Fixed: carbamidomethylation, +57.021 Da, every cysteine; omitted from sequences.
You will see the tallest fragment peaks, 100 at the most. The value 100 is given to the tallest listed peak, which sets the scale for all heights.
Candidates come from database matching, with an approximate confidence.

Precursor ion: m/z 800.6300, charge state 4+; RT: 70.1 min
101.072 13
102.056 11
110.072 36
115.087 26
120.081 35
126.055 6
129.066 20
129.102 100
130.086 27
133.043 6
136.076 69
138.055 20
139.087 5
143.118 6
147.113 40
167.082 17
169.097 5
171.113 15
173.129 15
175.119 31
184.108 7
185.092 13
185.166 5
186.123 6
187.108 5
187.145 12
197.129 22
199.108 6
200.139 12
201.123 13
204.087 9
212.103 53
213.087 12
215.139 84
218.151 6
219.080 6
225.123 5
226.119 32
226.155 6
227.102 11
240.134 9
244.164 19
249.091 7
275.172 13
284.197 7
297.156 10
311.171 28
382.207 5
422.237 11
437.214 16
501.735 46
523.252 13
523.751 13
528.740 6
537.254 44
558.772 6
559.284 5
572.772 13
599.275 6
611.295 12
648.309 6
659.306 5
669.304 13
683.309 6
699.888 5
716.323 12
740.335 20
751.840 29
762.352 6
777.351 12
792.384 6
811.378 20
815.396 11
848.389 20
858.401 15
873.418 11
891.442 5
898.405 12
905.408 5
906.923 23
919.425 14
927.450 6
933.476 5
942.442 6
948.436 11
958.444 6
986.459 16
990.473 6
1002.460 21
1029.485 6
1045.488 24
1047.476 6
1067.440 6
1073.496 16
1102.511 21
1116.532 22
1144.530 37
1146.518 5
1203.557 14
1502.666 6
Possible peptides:
- EIPQAERYQ(+0.98)EAAPNVANNTGPHAASCFGAK (tentative, 50%)
- EIPQ(+0.98)AERYQEAAPNVANNTGPHAASCFGAK (tentative, 45%)
- EIPQAERYQEAAPNVANNTGPHAASCFGAK selected as M+1 (doubtful, 5%)
Neutral mass: 3198.491 Da
Identified fragments for the first candidate: Q immonium (101.072) | a(1) (102.056) | H immonium (110.072) | F immonium (120.081) | int GA (129.066) | y(1)-H2O (129.102) | y(1)-NH3 (130.086) | C(cam) immonium (133.043) | Y immonium (136.076) | int VA-CO (143.118) | y(1) (147.113) | int AP (169.097) | int VA (171.113) | int PN-CO (184.108) | y(2)-H2O (200.139) | y(2)-NH3 (201.123) | int PN (212.103) | a(2) (215.139) | y(2) (218.151) | b(2)-H2O (225.123) | int PQ (226.119) | int AAP (240.134) | y(3) (275.172) | int PQA (297.156) | int PNV (311.171) | int APNV (382.207) | y(4) (422.237) | y(10)++ (523.252) | y(10)++ 13C (523.751) | b(9)++ (558.772) | y(13)++ (659.306) | y(6) (669.304) | y(14)++ (716.323) | y(7) (740.335) | y(15)++ (751.840) | y(16)-H2O++ (792.384) | y(8) (811.378) | y(17)++ (858.401) | b(25)+++ (873.418) | y(18)-NH3++ (898.405) | y(18)++ (906.923) | y(19)++ (942.442) | y(9) (948.436) | y(28)+++ (986.459) | b(18)-NH3++ (990.473) | y(10) (1045.488) | y(11) (1102.511) | b(9) (1116.532) | y(12) (1203.557) | y(15) (1502.666)

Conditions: Sample organism: Homo sapiens. Proteolysis was carried out with trypsin. Peptide fragmentation: HCD.